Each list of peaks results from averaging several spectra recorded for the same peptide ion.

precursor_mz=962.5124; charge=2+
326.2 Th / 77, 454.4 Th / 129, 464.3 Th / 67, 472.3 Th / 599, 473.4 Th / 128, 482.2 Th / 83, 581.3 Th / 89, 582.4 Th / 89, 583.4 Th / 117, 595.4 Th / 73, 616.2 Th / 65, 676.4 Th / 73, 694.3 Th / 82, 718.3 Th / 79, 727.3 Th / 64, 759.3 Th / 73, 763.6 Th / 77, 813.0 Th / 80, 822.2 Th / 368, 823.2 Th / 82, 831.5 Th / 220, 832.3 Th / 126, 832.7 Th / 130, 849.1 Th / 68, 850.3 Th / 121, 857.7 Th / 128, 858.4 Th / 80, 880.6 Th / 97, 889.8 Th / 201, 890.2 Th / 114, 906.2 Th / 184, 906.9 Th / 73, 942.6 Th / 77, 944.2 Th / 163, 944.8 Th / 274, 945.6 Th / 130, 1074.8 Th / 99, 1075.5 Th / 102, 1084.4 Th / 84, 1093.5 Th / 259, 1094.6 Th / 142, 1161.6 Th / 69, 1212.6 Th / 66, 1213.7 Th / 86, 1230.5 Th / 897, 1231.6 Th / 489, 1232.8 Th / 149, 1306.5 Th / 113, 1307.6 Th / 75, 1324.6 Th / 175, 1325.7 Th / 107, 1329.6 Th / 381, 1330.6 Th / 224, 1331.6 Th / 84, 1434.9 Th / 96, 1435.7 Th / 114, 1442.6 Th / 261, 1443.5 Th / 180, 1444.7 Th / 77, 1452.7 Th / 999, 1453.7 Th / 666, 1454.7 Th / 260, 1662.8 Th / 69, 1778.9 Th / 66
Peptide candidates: {"LPASILVHENSYQPLDK": 0.99}
Theoretical neutral mass: 1923.0102 Da
Explained intensity: 68%
Bonds covered: 12 of 16
Residues whose order the peaks leave open: S4-I5, E9-N10, P14-L15, D16-K17
Annotated peaks:
472.3  y4
850.3  y7
1093.5  y9
1230.5  y10
1329.6  y11
1442.6  y12
822.2  y14(2+)
857.7  y15(2+)
906.2  y16(2+)
482.2  b5
595.4  b6
694.3  b7
831.5  b8
1161.6  b11
581.3  b11(2+)
1324.6  b12
1452.7  b13
1662.8  b15
1075.5  y9-H2O
1212.6  y10-H2O
813.0  y14-H2O(2+)
464.3  b5-H2O
676.4  b7-H2O
942.6  b9-H2O
1435.7  b13-NH3
473.4  y4 13C
1094.6  y9 13C
1231.6  y10 13C
1325.7  b12 13C
1330.6  y11 13C
1443.5  y12 13C
1453.7  b13 13C

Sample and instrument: The origin of the sample is Escherichia coli. The fragmentation method was CID. The fragment scans are low resolution (about ±0.5 m/z).